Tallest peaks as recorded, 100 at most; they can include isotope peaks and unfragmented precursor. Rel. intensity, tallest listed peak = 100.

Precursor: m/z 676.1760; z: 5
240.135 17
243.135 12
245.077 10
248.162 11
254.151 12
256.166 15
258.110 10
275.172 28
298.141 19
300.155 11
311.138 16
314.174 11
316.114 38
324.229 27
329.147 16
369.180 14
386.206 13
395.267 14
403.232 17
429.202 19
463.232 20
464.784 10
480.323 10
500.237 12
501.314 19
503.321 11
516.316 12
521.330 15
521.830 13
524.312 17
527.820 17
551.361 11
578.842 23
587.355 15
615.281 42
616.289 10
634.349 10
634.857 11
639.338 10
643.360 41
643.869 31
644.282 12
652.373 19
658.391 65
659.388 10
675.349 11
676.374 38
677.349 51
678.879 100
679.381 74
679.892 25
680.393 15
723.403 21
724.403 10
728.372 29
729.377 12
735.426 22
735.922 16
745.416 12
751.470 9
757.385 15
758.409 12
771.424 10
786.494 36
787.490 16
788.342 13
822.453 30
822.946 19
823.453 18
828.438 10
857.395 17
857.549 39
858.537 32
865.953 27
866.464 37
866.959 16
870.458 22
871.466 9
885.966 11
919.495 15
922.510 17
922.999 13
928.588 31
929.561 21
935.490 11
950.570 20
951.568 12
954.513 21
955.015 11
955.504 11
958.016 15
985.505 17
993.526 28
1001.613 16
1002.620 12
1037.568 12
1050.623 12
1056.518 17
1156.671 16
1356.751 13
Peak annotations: y3 +GAK = 275.172, y4 +Q = 403.232, y5 +L = 516.316, y6 +A = 587.355, y7 +A = 658.391, y8 +K = 786.494, y10++ +AA = 464.784, y11++ +L = 521.330, y12 +D = 1156.671, y12++ = 578.842, y13++ +E = 643.360, y14 +A = 1356.751, y14++ = 678.879, y15++ +I = 735.426, y18++ +DDA = 885.966, y19++ +V = 935.490, b7 = 751.470, b9 +QA = 950.570, b18++ = 954.513, y4-NH3 = 386.206, y13-H2O++ = 634.349, y13-NH3++ = 634.857, b14-H2O++ = 745.416, b20-H2O++ = 1037.568, int. AIA = 256.166, int. DAI = 300.155, int. AEQ-H2O = 311.138, int. LAE = 314.174, int. AED = 316.114, int. PLL = 324.229, int. AEQ = 329.147, int. PLLA = 395.267, int. IAED = 429.202, int. PLLAE = 524.312, y11++ 13C = 521.830, y14++ 13C = 679.381, y15++ 13C = 735.922, b9 13C = 951.568, b18++ 13C = 955.015
Top candidate: VKPLLAEQAVSQKDVDDAIAEDLAAKAALQGAK
Conf.: 99%
Close rivals: none
Modifications: none
Molecular formula: C147H250N40O50
Calculated monoisotopic mass: 3375.8249 Da
Mass error: +5.5 ppm
From protein: RND efflux system, membrane fusion protein (NITMOv2_0024, A0A0K2G6A9)
Protein's organism: Nitrospira moscoviensis
Order not fixed by the main ion series: V1-E7, Q8-A9, V10-D14, D16-A18, G31-K33

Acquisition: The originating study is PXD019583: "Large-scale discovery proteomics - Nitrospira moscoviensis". The biological source of the sample is Nitrospira moscoviensis. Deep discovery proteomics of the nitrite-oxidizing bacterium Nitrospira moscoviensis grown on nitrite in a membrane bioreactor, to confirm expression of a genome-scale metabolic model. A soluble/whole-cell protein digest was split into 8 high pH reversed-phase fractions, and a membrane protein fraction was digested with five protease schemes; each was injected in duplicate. Sample conditions: strain: M-1; genome: NZ_CP011801.1; material: cells; medium: NOB mineral salts medium with nitrite; setting: membrane bioreactor, steady state; extract: membrane protein fraction (DDM solubilised). Peptides were produced with trypsin as the protease. The mass spectrometer was Q Exactive.